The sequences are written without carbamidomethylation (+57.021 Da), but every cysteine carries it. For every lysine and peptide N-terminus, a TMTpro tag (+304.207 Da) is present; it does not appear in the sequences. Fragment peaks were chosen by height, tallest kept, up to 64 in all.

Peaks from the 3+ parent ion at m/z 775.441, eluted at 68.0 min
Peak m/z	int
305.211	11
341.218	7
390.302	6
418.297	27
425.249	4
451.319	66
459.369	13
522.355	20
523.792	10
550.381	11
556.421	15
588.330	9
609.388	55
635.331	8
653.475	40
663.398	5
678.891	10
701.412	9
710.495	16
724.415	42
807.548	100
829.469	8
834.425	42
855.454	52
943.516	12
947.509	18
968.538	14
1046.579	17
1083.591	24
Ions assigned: [(451.319, "y1 +K"), (522.355, "y2 +A"), (609.388, "y3 +S"), (724.415, "y4 +D"), (855.454, "y5 +M"), (968.538, "y6 +L"), (418.297, "b1 +I"), (678.891, "b9²⁺"), (390.302, "a1"), (341.218, "internal LLN")]
Rank 1: IPRSELLNELMDSAK (0.99)
PTMs: only the fixed ones
Monoisotopic mass: 2323.3067 Da
Explained intensity: 45%
Bond coverage: 7 of 14
Protein: Small ribosomal subunit protein mS39 (PTCD3, Q96EY7)
Protein positions: 605-619
Species: Homo sapiens

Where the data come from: The sample material stems from Homo sapiens. Recorded for this sample: run type: fraction series; extract: whole proteome (no phospho-enrichment); tmt channels: vehicle (DMSO) or ALK inhibitor (AL1), monoculture or coculture with fibroblasts, 4 replicates each; fraction: 19. Peptides were produced with trypsin as the protease. Measured on Q Exactive.